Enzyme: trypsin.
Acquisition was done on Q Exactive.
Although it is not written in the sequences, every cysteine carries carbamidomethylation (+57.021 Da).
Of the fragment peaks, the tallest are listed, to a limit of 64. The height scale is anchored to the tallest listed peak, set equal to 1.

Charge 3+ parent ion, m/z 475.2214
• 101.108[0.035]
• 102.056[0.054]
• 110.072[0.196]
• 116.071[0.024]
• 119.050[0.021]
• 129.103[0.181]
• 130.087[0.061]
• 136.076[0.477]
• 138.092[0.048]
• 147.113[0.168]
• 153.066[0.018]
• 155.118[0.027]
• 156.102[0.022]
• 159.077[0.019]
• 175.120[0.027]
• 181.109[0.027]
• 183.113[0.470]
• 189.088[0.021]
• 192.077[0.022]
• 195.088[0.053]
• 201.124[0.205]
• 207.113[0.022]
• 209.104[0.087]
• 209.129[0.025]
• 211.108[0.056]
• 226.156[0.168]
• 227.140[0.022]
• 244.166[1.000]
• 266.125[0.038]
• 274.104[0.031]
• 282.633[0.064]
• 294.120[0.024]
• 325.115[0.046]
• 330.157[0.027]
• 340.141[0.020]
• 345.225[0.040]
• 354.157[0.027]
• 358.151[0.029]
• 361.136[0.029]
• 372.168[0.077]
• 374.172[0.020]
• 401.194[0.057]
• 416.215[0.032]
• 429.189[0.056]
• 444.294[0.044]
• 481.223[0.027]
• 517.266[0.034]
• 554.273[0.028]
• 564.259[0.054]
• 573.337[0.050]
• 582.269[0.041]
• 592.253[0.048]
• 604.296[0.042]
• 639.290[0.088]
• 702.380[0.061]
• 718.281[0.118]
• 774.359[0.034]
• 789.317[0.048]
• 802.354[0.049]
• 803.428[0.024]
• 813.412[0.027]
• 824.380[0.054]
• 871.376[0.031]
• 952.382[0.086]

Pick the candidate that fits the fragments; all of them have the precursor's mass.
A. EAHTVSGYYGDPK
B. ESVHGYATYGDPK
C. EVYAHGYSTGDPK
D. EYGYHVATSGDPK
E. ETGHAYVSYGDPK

Choose C, EVYAHGYSTGDPK. The number of matched b and y ions is 3 for A, 4 for B, 7 for C, 4 for D and 3 for E.

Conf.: 0.99
Assigned peaks:
mz,ion
147.11,y1
244.17,y2
416.22,y4
517.27,y5
604.30,y6
824.38,y8
481.22,y9++
129.10,y1-H2O
130.09,y1-NH3
226.16,y2-H2O
227.14,y2-NH3
211.11,b2-H2O
374.17,b3-H2O
582.27,b5-H2O
639.29,b6-H2O
802.35,b7-H2O
102.06,a1
201.12,a2
159.08,int. TG
181.11,int. AH-CO
189.09,int. ST
195.09,int. HG
209.10,int. AH
266.13,int. AHG
274.10,int. TGD
358.15,int. HGY
361.14,int. STGD
372.17,int. YAH
429.19,int. YAHG
101.11,imm K
110.07,imm H
136.08,imm Y